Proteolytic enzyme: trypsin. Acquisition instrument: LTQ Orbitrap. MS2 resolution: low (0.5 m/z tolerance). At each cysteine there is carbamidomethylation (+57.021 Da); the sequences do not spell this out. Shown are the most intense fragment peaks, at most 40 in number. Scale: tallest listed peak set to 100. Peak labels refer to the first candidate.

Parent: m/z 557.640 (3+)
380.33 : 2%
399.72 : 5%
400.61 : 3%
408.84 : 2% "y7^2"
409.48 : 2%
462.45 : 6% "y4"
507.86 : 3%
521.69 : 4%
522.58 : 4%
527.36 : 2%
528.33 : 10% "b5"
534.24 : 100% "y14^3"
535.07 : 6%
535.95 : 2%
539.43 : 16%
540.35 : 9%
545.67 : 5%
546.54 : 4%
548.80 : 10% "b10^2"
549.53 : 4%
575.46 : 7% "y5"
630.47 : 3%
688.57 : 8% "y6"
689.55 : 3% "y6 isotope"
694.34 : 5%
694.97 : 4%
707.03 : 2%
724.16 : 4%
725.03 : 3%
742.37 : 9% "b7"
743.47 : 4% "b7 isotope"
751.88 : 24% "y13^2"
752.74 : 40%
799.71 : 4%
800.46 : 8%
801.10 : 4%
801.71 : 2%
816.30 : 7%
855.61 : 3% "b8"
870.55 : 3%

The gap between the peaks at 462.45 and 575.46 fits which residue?
Observed 113.01, residue mass 113.08, matched to leucine or isoleucine (L/I).

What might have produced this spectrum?
APDEDTLIQLLTHAK[+6.0201]
Reliability: very high, 99%
Close rivals: -

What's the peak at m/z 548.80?
m/z 548.80 is due to b10^2, that is, the first 10 residues (APDEDTLIQL), charge 2+.

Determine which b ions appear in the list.
b5, b7, b8 and b10.

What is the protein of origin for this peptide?
Peptidyl-tRNA hydrolase 2, mitochondrial (Ptrh2, Q8R2Y8), residues 122 to 136.